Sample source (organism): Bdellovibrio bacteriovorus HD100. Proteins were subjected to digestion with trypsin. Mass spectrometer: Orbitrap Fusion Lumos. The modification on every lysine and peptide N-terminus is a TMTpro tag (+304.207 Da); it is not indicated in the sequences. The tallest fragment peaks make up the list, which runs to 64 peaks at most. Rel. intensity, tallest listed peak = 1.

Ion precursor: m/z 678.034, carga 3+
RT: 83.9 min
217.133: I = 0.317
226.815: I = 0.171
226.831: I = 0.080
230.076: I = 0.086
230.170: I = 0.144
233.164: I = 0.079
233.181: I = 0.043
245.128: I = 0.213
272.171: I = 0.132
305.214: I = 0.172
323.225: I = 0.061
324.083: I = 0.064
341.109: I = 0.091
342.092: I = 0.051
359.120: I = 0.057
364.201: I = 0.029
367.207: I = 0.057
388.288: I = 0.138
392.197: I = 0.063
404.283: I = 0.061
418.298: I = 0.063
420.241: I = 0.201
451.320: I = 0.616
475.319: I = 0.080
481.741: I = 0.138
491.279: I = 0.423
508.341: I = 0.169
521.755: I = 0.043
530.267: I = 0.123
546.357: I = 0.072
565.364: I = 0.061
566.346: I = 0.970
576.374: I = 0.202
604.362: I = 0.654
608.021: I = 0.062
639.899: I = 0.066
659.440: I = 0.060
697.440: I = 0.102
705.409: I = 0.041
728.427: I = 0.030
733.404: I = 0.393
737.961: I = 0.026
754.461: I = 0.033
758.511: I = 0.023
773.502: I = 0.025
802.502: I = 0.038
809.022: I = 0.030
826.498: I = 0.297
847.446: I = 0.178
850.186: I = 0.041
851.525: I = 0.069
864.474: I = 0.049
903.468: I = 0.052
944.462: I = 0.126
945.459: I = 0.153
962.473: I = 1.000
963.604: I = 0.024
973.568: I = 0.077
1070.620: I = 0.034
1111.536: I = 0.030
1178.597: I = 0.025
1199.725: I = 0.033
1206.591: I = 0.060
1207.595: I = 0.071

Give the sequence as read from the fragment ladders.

Precursor: m/z 678.034; charge: 3+; neutral mass: 2031.080 Da.

y ladder (C-terminus first), start = water + proton (19.018):
y1 451.320: +432.302 = K(+304.21)
y2 566.346: +115.026 = D
y4 826.498: +260.152 = possibly F + L/I (order not shown)
y5 973.568: +147.070 = F
y6 1070.620: +97.052 = P
Intact peptide (MH+) less the final y ion: 961.47 = residues left unassigned

Here is the b series, read from the N-terminus and starting from a proton (1.007):
b1 420.241: +419.234 = D with the terminal +304.21
b2 491.279: +71.038 = A
b3 604.362: +113.083 = L/I
b4 733.404: +129.042 = E
b5 847.446: +114.042 = N
b6 962.473: +115.027 = D
b8 1206.591: +244.118 = possibly F + P, or L/I + M (order not shown)

Result: DALENDPF[gap 260.152]DK, incomplete where a mass is shown. I and L are not distinguished.

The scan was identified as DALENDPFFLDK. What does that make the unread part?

FL weighs 260.152, for the gap of 260.152.
Whole peptide: calculated 2031.081 Da, measured 2031.080.

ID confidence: confident
Ion assignments: y1 at 451.32 | y2 at 566.35 | y4 at 826.50 | y5 at 973.57 | y6 at 1070.62 | b1 at 420.24 | b2 at 491.28 | b3 at 604.36 | b4 at 733.40 | b5 at 847.45 | b6 at 962.47 | b8 at 1206.59 | b6-H2O at 944.46 | a4 at 705.41 | a8 at 1178.60 | int PF-CO at 217.13 | int ND at 230.08 | int PF at 245.13 | int END-H2O at 341.11 | int END at 359.12 | int PFF at 392.20 | tag ion at 305.21 | b8 13C at 1207.60